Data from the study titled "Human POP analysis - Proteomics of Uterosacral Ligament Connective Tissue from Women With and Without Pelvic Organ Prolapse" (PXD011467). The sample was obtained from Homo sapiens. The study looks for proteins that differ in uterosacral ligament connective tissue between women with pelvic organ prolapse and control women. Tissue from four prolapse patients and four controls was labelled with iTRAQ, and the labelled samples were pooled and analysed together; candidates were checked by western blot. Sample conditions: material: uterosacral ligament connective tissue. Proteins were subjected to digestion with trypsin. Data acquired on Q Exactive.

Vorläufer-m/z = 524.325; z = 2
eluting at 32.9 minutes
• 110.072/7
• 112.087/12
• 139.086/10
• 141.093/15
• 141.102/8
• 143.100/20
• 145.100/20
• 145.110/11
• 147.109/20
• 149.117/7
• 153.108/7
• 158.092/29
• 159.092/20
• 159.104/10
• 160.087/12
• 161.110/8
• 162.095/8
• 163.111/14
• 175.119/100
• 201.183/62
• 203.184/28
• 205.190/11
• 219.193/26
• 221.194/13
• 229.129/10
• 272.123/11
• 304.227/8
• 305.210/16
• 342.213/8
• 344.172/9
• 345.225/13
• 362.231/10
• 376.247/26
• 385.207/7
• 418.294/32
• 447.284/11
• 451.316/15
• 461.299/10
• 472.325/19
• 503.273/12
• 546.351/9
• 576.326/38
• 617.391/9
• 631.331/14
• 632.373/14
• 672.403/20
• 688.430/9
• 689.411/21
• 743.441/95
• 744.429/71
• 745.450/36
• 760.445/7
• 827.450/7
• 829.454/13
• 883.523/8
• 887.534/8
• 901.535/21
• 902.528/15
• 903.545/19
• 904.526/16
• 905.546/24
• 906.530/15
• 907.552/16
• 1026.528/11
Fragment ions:
175.119  y1
576.326  b3
158.092  y1-NH3
376.247  b1
689.411  b4
672.403  y6
472.325  y4
305.210  cleaved tag
112.087  imm R-NH3
447.284  b2
229.129  y2-NH3
342.213  y3-NH3
Matches:
1. [iTRAQ8plex]-AAEILAR	moderate, 75%
2. [iTRAQ8plex]-AAELLAR	very low, 15%
The sequence fits with Ile and with Leu.